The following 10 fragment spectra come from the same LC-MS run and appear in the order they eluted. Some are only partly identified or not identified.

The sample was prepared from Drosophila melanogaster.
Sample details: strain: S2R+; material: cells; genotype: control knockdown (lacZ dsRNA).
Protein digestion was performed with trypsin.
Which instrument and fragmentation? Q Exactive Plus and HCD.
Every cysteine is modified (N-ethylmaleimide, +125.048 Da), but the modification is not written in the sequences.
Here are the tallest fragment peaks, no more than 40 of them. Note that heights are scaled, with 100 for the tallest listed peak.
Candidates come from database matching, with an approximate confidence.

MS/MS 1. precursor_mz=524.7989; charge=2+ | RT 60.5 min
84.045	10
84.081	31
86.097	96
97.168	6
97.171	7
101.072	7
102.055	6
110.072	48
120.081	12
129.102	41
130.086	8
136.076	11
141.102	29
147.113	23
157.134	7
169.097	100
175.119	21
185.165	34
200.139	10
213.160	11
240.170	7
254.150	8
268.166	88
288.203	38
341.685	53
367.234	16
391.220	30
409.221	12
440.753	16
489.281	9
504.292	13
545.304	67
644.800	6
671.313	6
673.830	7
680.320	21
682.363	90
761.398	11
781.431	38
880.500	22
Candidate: (+26.02)-AAVVHGAELR
P(correct): 80%
Observed mass: 1047.583 Da
Marked peaks:
mz,ion
84.05,imm(E-H2O)
86.10,imm(L/I)
102.06,imm(E)
110.07,imm(H)
141.10,a2
169.10,b2
175.12,y1
240.17,a3
268.17,b3
288.20,y2
341.69,y6^2
367.23,b4
391.22,y7^2
440.75,y8^2
504.29,b5
545.30,y5
682.36,y6
761.40,b8
781.43,y7
880.50,y8

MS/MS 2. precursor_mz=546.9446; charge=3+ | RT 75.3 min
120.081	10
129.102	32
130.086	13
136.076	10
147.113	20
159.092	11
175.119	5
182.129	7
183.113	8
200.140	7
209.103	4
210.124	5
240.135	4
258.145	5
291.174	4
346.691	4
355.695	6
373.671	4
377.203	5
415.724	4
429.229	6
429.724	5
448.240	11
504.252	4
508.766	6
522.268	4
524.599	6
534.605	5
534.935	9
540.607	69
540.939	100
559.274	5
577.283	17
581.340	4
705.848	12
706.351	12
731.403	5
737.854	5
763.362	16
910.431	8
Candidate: QVKDKEFWEATEK with an M+1 precursor
P(correct): 99%
Modifications: none; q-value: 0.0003; Organism: Drosophila melanogaster; Observed mass: 1637.812 Da (M+1 peak); Order taken from the database: Q1-V2, K3-E6, T11-E12
Marked peaks:
mz,ion
120.08,imm(F)
129.10,y1-H2O
130.09,y1-NH3
147.11,y1
159.09,imm(W)
200.14,a2
210.12,b2-H2O
258.15,y2-H2O
291.17,b5-H2O^2
355.70,b6-H2O^2
373.67,y6-NH3^2
377.20,y3
429.23,b7-H2O^2
429.72,b7-NH3^2
448.24,y4
522.27,b8-H2O^2
540.61,precursor-H2O^3
540.94,precursor-NH3^3
559.27,y5-H2O
577.28,y5
581.34,b5-H2O
705.85,y11^2
706.35,y11^2 isotope
763.36,y6
910.43,y7

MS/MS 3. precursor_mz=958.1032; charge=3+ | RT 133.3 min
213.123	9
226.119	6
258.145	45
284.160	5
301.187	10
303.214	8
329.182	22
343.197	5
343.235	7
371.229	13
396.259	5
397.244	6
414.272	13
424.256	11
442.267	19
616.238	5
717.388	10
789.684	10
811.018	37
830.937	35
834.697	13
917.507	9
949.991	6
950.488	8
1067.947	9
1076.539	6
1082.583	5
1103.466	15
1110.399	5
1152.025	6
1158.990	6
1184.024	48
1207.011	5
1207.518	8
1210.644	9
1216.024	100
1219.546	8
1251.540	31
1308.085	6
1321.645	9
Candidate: TGVIAPQAGM(+31.99)DAEYDAAM(+15.99)DSIGEVEKR
P(correct): 35%
Observed mass: 2871.288 Da
Marked peaks:
mz,ion
226.12,PQ internal
258.15,b3
303.21,y2
343.24,a4
371.23,b4
414.27,a5
424.26,b5-H2O
442.27,b5
717.39,y6
917.51,y8
1067.95,y19^2
1103.47,y20^2
1158.99,y21-NH3^2
1184.02,y22-CH4SO^2
1207.01,y22-H2O^2
1207.52,y22-NH3^2
1216.02,y22^2
1219.55,y23-CH4SO^2
1251.54,y23^2
1308.09,y24^2
1321.65,y12

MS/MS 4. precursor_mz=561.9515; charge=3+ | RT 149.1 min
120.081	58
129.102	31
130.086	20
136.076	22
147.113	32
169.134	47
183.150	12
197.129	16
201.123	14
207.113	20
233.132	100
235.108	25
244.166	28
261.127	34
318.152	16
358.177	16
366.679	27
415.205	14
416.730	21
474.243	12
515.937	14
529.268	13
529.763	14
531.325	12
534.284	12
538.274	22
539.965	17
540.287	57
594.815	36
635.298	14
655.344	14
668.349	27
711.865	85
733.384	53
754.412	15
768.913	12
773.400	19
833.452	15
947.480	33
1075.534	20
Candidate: M(+15.99)LSFLQDVSDRVEK with an M+1 precursor
P(correct): 99%
Modifications: oxidation on M1; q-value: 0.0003; Organism: Drosophila melanogaster; Observed mass: 1682.833 Da (M+1 peak); Order taken from the database: M1-L2, S9-D10, R11-E13
Marked peaks:
mz,ion
120.08,imm(F)
129.10,y1-H2O
130.09,y1-NH3
147.11,y1
197.13,b2-CH4SO
201.12,LS internal
207.11,SF-CO internal
233.13,a2
235.11,SF internal
261.13,b2
416.73,y7^2
474.24,y8^2
529.27,y9-H2O^2
529.76,y9-NH3^2
531.33,y4
538.27,y9^2
540.29,precursor-CH4SO^3
594.82,y10^2
668.35,y11^2
711.87,y12^2
733.38,y6
947.48,y8
1075.53,y9

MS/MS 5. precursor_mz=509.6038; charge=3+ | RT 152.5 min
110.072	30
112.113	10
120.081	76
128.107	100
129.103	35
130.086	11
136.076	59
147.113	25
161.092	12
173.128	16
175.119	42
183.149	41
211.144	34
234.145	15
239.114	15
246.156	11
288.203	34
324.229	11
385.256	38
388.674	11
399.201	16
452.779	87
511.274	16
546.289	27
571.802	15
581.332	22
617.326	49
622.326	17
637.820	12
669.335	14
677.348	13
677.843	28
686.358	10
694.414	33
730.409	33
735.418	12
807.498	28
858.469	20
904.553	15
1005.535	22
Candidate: (+42.01)-IQTHFQLAEELR
P(correct): 85%
Modifications: acetylation on the N-terminus; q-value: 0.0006; Organism: Drosophila melanogaster; Observed mass: 1525.790 Da; Order taken from the database: none
Marked peaks:
mz,ion
110.07,imm(H)
120.08,imm(F)
128.11,a1
175.12,y1
239.11,TH internal
288.20,y2
399.20,b6^2
546.29,y4
571.80,y9^2
617.33,y5
622.33,y10^2
669.34,b5
677.35,y11-H2O^2
677.84,y11-NH3^2
686.36,y11^2
730.41,y6
858.47,y7
1005.54,y8

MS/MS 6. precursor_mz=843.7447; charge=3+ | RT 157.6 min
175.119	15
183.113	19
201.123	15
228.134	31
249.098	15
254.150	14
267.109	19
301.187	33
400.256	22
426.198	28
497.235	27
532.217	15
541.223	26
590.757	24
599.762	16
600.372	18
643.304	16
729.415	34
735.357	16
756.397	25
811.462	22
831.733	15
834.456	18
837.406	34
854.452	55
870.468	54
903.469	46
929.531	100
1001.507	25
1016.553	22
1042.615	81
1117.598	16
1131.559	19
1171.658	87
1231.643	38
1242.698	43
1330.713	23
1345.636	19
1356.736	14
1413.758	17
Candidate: EHNKDDMQTVVNTIFSHSQVAK with an M+1 precursor
P(correct): 90%
Modifications: none; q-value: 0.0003; Organism: Drosophila melanogaster; Observed mass: 2528.212 Da (M+1 peak); Order taken from the database: E1-H2, N3-V10, S16-K22
Marked peaks:
mz,ion
201.12,y2-NH3
249.10,b2-H2O
267.11,b2
541.22,b9-H2O^2
590.76,b10-H2O^2
599.76,b10^2
756.40,y7
837.41,precursor-H2O^3
903.47,y8
1016.55,y9
1117.60,y10
1131.56,y20^2
1231.64,y11
1330.71,y12

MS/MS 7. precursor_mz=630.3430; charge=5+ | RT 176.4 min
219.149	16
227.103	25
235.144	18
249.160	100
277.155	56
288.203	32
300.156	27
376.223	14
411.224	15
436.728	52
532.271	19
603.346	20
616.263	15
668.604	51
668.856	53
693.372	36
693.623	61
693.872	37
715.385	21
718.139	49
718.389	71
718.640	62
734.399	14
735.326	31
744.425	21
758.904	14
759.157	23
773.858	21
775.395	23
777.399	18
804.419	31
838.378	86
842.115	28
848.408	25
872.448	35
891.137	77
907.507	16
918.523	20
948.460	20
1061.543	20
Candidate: LYVVFLDGKHLGHIHQSEAEKIVDELR with an M+2 precursor
P(correct): 90%
Modifications: none; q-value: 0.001; Organism: Drosophila melanogaster; Observed mass: 3146.679 Da (M+2 peak); Order taken from the database: L1-Y2, D7-I14, H15-K21, I22-V23, D24-E25, L26-R27
Marked peaks:
mz,ion
249.16,a2
277.16,b2
288.20,y2
376.22,b3
532.27,y4
744.43,y6
777.40,y13^2
804.42,y21^3
842.12,y22^3
891.14,y23^3

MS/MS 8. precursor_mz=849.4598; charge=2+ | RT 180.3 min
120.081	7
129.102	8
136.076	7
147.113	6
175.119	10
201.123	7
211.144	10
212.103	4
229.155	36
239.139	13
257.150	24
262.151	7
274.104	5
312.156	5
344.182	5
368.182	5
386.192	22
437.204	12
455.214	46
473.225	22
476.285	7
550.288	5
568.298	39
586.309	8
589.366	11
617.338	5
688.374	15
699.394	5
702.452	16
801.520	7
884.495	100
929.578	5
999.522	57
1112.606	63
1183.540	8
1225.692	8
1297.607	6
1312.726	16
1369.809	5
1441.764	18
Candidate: (+42.01)-TIESILDPVAQQVSR
P(correct): 85%
Modifications: acetylation on the N-terminus; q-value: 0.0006; Organism: Drosophila melanogaster; Observed mass: 1696.905 Da; Order taken from the database: T1-I2, P8-V9, Q11-V13
Marked peaks:
mz,ion
175.12,y1
201.12,SI internal
229.16,a2
239.14,b2-H2O
257.15,b2
262.15,y2
312.16,DPV internal
368.18,b3-H2O
386.19,b3
455.21,b4-H2O
473.23,b4
568.30,b5-H2O
586.31,b5
617.34,y5
688.37,y6
699.39,b6
884.50,y8
999.52,y9
1112.61,y10
1225.69,y11
1312.73,y12
1441.76,y13

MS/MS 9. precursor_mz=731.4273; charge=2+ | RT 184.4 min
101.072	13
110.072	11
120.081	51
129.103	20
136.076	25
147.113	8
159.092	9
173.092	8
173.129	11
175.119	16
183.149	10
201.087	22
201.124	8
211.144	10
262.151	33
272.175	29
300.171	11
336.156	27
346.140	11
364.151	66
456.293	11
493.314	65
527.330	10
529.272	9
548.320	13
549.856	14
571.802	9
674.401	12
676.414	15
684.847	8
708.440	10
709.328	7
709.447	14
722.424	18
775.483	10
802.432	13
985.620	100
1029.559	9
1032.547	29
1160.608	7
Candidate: (+42.01)-TGYLPLVKPYLR
P(correct): 75%
Observed mass: 1460.840 Da
Marked peaks:
mz,ion
136.08,imm(Y)
173.09,a2
175.12,y1
183.15,LP-CO internal
201.09,b2
211.14,LP internal
336.16,a3
346.14,b3-H2O
364.15,b3
493.31,y8^2
548.32,y4
549.86,y9^2
676.41,y5
722.42,precursor-H2O^2
775.48,y6
985.62,y8

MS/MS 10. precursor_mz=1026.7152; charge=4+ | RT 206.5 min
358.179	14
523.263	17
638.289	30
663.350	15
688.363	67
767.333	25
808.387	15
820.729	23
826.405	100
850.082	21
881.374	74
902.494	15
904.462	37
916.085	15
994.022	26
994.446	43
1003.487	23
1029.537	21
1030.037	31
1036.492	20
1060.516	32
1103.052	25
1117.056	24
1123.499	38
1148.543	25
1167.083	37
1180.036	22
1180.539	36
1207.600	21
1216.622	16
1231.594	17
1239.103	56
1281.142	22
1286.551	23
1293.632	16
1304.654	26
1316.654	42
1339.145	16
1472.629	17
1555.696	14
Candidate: GSIM(+15.99)NESFSAYVNEHHLANALDTLDAYELNEDYNAR with an M+1 precursor
P(correct): 75%
Also possible: GSIM(+15.99)NESFSAYVNEHHLAN(+0.98)ALDTLDAYELNEDYNAR (5%)
Observed mass: 4102.832 Da (M+1 peak)
Marked peaks (best match):
mz,ion
523.26,y4
638.29,y5
767.33,y6
881.37,y7
916.09,b25^3
1123.50,y9
1286.55,y10
1472.63,y12